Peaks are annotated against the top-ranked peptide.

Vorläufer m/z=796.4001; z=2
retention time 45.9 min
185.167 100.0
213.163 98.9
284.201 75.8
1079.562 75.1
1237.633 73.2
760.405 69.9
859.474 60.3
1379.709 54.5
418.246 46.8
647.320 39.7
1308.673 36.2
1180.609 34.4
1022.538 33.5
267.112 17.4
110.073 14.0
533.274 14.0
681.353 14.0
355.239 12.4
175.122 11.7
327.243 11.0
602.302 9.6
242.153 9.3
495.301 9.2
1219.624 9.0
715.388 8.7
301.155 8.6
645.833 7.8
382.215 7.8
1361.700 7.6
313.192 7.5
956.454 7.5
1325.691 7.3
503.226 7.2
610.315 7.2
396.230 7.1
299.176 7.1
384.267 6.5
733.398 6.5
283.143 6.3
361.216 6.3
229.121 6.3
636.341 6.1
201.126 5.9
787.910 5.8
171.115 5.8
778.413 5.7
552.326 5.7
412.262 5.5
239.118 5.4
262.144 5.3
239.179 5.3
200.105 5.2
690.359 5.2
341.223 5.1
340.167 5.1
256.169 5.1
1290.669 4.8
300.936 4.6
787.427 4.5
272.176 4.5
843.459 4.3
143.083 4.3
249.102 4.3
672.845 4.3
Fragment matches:
- y11-NH3, 1308.673
- b2, 267.112
- immonium H, 110.073
- b8, 956.454
- y11, 1325.691
- y3, 361.216
- y5, 636.341
- a2, 239.118
- y2, 262.144
- b2-H2O, 249.102
Putative peptide: HEYDQALVFQVDK (strong)
Modified residues: none | Formula: C72H106N18O23 | Monoisotopic mass: 1590.7678 Da | Precursor mass error: +11.2 ppm | Protein: YaaL family protein (KII88_08760, A0AB35G1Z0) | Organism: Leuconostoc gelidum | Order not fixed by the main ion series: H1-E2, Y3-V8, F9-Q10, D12-K13
Likely interfering peptide: IVAAGTGYVLNDGSVR, 2+, precursor 796.44. Ions: y1 175.122, b2 213.163, b3 284.201, b4 355.239, b5 412.262, y4 418.246, y5 533.274, y6 647.320, b8 733.398, y7 760.405, y8 859.474, y9 1022.538, y10 1079.562, y11 1180.609, y12 1237.633, y14 1379.709

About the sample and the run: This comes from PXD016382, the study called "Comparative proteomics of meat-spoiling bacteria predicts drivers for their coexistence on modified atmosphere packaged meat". Recorded for this sample: material: bacterial cells; medium: meat simulation medium; time: exponential growth phase. Proteolysis: trypsin. Precursors were fragmented using HCD; instrument: Q Exactive HF-X.